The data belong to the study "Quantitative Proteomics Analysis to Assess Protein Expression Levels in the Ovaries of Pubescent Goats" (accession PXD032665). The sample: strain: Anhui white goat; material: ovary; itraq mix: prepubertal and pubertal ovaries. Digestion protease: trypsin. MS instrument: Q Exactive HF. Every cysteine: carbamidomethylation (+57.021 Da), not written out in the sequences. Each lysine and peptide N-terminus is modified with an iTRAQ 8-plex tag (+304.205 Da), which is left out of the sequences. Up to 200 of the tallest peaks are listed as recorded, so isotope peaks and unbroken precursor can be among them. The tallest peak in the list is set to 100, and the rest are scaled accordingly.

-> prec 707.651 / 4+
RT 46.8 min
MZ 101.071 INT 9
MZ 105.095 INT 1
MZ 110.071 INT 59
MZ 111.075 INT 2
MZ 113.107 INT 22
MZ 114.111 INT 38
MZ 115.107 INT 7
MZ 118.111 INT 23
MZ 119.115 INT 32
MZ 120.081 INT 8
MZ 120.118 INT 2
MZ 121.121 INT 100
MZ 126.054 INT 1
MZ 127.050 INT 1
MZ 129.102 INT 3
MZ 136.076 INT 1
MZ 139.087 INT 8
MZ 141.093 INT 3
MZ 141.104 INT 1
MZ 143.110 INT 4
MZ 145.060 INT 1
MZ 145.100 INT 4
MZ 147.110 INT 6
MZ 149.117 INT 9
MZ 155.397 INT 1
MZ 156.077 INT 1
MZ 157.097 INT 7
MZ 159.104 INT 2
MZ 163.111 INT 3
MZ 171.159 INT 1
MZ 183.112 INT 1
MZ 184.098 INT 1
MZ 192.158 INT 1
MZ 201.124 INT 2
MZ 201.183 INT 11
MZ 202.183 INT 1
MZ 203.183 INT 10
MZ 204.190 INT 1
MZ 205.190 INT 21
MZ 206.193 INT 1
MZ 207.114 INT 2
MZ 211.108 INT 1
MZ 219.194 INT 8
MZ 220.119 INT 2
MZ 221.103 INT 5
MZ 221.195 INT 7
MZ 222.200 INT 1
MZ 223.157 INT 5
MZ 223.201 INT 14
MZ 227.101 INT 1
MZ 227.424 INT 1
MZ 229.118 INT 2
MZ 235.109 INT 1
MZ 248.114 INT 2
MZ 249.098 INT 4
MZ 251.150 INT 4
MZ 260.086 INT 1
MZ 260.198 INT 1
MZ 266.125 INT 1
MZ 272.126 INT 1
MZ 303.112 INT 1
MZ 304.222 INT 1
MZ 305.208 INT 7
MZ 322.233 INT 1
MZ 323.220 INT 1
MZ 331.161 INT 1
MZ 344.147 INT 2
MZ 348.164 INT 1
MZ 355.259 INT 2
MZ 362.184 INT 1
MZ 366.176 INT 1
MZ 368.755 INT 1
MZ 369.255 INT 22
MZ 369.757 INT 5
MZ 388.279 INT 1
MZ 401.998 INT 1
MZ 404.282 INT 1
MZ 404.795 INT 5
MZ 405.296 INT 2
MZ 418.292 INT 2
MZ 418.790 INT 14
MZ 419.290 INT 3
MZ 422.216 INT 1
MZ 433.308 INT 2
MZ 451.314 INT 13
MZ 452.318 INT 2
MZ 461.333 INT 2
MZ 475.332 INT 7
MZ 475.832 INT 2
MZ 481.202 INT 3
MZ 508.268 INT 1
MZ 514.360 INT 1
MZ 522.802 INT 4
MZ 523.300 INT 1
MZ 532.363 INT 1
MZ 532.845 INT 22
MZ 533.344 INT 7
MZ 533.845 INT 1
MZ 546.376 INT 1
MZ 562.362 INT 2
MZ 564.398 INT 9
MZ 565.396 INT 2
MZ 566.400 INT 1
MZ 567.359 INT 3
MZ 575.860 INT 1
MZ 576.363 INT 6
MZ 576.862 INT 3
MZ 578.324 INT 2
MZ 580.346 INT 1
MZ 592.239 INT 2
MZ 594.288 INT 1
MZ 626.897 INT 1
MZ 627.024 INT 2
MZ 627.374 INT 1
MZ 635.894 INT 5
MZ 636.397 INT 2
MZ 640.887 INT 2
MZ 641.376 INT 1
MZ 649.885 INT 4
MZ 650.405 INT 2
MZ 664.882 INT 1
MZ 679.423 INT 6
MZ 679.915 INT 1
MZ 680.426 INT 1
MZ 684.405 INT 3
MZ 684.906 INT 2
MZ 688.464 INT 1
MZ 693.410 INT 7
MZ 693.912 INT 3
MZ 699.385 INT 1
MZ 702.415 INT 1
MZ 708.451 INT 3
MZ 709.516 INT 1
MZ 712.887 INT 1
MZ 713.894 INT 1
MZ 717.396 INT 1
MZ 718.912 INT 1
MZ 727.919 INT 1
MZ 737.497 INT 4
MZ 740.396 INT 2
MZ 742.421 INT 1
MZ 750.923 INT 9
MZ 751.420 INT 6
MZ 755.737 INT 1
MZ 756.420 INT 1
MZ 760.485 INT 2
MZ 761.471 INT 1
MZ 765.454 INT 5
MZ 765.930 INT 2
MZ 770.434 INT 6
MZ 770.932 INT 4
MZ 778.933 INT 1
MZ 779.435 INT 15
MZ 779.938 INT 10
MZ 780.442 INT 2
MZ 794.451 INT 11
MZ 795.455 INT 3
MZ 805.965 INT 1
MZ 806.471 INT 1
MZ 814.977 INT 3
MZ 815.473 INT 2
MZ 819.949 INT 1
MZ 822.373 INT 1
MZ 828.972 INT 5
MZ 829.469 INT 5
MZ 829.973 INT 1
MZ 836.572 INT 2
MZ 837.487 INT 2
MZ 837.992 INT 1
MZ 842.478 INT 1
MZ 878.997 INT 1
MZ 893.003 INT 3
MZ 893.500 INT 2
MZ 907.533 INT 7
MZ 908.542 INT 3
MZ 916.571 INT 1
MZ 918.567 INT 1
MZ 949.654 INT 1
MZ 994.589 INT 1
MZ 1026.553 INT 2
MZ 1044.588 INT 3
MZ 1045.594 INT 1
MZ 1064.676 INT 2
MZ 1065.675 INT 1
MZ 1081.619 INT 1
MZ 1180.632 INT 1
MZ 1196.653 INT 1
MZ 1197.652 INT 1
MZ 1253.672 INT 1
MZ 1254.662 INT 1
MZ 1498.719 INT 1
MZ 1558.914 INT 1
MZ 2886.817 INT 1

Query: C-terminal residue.
K, lysine.

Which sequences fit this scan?
1) KVLDSFSNGVQHLDDLK - 99%

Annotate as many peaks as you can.
- immonium Q, 101.071
- immonium H, 110.071
- immonium H 13C, 111.075
- tag reporter, 113.107
- tag reporter, 114.111
- tag reporter, 115.107
- tag reporter, 118.111
- tag reporter, 119.115
- tag reporter, 120.118
- tag reporter, 121.121
- internal GV-CO, 129.102
- internal GV, 157.097
- internal LD, 229.118
- internal HL, 251.150
- tag ion, 305.208
- internal HLD, 366.176
- b1^2+, 369.255
- b1^2+ 13C, 369.757
- b2^2+, 418.790
- b2^2+ 13C, 419.290
- y1, 451.314
- y1 13C, 452.318
- b3^2+, 475.332
- b3^2+ 13C, 475.832
- internal HLDD, 481.202
- y6^2+, 522.802
- y6^2+ 13C, 523.300
- b4^2+, 532.845
- b4^2+ 13C, 533.344
- b4^2+ 13C2, 533.845
- y2, 564.398
- y2 13C, 565.396
- y2 13C2, 566.400
- b5-H2O^2+, 567.359
- b5^2+, 576.363
- b5^2+ 13C, 576.862
- b6-H2O^2+, 640.887
- b6-NH3^2+, 641.376
- b6^2+, 649.885
- y3, 679.423
- y3 13C, 680.426
- b7-H2O^2+, 684.405
- b7-H2O^2+ 13C, 684.906
- b7^2+, 693.410
- b7^2+ 13C, 693.912
- a1, 709.516
- y10-H2O^2+, 712.887
- b1, 737.497
- b9-NH3^2+, 770.434
- b9-NH3^2+ 13C, 770.932
- b9^2+, 778.933
- y4, 794.451
- y4 13C, 795.455
- b2, 836.572
- y5, 907.533
- y5 13C, 908.542
- b3, 949.654
- y6, 1044.588
- y6 13C, 1045.594
- b4, 1064.676
- b4 13C, 1065.675
- b16-NH3^2+, 1180.632